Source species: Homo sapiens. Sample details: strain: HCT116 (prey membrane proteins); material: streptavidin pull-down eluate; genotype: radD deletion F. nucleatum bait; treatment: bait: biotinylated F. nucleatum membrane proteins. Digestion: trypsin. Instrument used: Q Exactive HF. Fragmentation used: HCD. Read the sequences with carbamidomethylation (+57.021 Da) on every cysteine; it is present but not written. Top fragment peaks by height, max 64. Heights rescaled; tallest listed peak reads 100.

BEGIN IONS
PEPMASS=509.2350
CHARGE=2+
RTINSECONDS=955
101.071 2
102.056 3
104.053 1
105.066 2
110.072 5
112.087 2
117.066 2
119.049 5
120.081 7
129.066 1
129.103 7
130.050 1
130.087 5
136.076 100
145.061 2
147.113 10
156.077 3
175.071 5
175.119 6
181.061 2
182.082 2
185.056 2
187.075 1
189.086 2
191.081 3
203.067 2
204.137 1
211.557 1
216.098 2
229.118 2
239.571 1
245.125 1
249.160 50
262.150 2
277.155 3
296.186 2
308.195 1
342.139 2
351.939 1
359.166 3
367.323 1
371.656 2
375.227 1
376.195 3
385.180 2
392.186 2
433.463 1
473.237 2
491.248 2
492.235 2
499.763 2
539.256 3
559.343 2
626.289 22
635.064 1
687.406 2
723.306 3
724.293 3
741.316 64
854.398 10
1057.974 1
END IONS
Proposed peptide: YIDSYNSR
Est. probability: 0.99
Calculated monoisotopic mass: 1016.4563 Da; Mass error: -0.9 ppm; Bond coverage: 7 of 7; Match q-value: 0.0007; Protein: NADH dehydrogenase [ubiquinone] 1 alpha subcomplex assembly factor 3 (NDUFAF3, Q9BU61); Protein positions: 59-66; Organism: Homo sapiens; Neutral mass: 1016.455 Da; Order not shown by the fragments: none
Ions assigned: 112.087: immonium R-NH3, 136.076: immonium Y, 175.071: int(DS-CO), 175.119: y1, 185.056: int(DS-H2O), 203.067: int(DS), 229.118: int(ID), 245.125: y2-NH3, 249.160: a2, 262.150: y2, 277.155: b2, 359.166: y3-NH3, 376.195: y3, 392.186: b3, 539.256: y4, 626.289: y5, 723.306: y6-H2O, 724.293: y6-NH3, 741.316: y6, 854.398: y7